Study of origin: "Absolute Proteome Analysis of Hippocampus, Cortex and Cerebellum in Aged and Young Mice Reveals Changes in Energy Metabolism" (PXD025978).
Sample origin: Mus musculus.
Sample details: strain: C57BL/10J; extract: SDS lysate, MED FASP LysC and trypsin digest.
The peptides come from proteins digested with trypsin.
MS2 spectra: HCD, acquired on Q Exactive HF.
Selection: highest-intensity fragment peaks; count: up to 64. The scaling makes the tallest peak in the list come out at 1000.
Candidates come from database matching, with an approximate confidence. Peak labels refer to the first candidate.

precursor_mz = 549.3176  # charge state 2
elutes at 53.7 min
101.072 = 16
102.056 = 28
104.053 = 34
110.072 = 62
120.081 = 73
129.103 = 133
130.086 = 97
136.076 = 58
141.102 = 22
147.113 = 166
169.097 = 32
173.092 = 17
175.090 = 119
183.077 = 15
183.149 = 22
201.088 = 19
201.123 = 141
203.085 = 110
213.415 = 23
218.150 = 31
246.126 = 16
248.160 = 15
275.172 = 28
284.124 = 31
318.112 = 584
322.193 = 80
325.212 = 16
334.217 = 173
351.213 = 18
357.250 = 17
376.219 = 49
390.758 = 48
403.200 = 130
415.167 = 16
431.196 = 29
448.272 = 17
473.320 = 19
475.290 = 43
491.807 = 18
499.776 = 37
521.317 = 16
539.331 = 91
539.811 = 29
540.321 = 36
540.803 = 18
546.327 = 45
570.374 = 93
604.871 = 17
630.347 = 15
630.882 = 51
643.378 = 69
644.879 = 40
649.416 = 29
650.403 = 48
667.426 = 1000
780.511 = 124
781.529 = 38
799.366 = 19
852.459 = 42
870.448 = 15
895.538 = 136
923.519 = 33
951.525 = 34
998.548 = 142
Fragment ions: 667.43 is y6 | 318.11 is b3 | 334.22 is y6²⁺ | 147.11 is y1 | 998.55 is y9 | 895.54 is y8 | 129.10 is y1-H2O | 403.20 is a4 | 780.51 is y7 | 175.09 is a2 | 203.09 is b2 | 130.09 is y1-NH3 | 570.37 is y5 | 390.76 is y7²⁺ | 650.40 is y6-NH3 | 499.78 is y9²⁺ | 431.20 is b4 | 473.32 is y4 | 351.21 is int(PPR) | 540.80 is precursor-NH3²⁺ | 448.27 is y8²⁺ | 521.32 is int(PPRGL)
First choice: VCDIPPRGLK [90%]
PTMs: none | Calculated monoisotopic mass: 1096.6063 Da | Error: +13.1 ppm | Matched intensity: 68% | Backbone bonds with an ion: 7 of 9 | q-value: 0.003 | Observed mass: 1096.621 Da